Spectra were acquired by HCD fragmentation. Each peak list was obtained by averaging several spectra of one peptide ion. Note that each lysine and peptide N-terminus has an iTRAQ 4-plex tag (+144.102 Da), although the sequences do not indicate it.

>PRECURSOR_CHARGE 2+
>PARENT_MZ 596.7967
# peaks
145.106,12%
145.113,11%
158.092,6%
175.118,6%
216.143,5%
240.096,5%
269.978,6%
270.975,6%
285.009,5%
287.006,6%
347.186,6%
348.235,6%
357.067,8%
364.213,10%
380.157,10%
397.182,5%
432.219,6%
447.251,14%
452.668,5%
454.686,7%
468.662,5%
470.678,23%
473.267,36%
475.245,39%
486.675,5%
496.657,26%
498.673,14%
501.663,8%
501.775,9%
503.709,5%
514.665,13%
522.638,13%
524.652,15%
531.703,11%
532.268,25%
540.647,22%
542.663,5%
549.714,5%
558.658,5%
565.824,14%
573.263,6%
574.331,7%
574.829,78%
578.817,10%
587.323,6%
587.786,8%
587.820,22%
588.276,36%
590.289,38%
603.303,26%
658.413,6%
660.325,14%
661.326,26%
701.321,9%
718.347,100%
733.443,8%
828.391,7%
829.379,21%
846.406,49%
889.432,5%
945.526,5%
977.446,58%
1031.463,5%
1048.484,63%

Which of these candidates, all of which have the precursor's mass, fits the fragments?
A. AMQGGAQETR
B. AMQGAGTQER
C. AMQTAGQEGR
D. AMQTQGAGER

B; AMQGAGTQER. The number of matched b and y ions is 10 for A, 13 for B, 7 for C and 9 for D.

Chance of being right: 0.99
Assigned peaks:
175.118,y1
432.219,y3
590.289,y5
661.326,y6
718.347,y7
846.406,y8
977.446,y9
347.186,b2
475.245,b3
532.268,b4
603.303,b5
660.325,b6
889.432,b8
158.092,y1-17
573.263,y5-17
701.321,y7-17
828.391,y8-18
829.379,y8-17
447.251,a3
587.786,prec-18^2+
145.106,whole tag